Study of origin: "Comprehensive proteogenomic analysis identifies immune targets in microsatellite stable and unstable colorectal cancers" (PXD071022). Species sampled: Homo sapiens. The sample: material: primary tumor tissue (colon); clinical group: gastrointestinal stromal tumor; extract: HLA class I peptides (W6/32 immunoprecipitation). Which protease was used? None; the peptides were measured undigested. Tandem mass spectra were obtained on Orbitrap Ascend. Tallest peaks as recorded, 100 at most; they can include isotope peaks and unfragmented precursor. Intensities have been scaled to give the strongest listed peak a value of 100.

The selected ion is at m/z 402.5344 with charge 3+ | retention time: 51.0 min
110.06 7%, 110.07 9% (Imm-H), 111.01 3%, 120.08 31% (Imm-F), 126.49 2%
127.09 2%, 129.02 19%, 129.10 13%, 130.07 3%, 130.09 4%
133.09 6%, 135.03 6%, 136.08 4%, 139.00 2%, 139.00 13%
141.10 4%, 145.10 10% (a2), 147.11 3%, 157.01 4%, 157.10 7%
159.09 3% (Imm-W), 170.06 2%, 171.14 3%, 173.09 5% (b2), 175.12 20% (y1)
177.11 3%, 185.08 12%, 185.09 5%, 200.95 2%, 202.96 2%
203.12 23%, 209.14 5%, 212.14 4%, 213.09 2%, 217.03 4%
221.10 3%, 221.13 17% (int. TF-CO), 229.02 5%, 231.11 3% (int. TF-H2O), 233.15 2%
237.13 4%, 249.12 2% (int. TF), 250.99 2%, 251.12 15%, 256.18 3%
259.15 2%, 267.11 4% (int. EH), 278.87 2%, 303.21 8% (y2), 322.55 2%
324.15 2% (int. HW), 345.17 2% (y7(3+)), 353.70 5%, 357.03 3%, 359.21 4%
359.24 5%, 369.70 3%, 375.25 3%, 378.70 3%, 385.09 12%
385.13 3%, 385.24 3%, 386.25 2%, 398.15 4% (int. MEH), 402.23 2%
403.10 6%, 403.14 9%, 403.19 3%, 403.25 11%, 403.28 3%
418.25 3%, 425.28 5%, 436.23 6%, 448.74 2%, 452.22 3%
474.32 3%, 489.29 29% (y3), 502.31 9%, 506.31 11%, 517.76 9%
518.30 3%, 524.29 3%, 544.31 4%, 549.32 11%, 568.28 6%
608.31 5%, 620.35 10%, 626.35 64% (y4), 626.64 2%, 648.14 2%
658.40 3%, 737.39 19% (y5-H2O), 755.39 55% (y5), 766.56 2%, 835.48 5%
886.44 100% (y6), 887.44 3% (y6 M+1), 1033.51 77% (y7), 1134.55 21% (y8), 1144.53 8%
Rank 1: ATFMEHWKR - 0.99
Modified residues: none | Formula: C55H80N16O13S | Theoretical neutral mass: 1204.5811 Da | Intensity explained: 55% | Cleavages seen: 8 of 8 | Protein: Anoctamin-1 (ANO1, Q5XXA6) | Position in protein: 421-429 | Protein's organism: Homo sapiens | Residues whose order the peaks leave open: none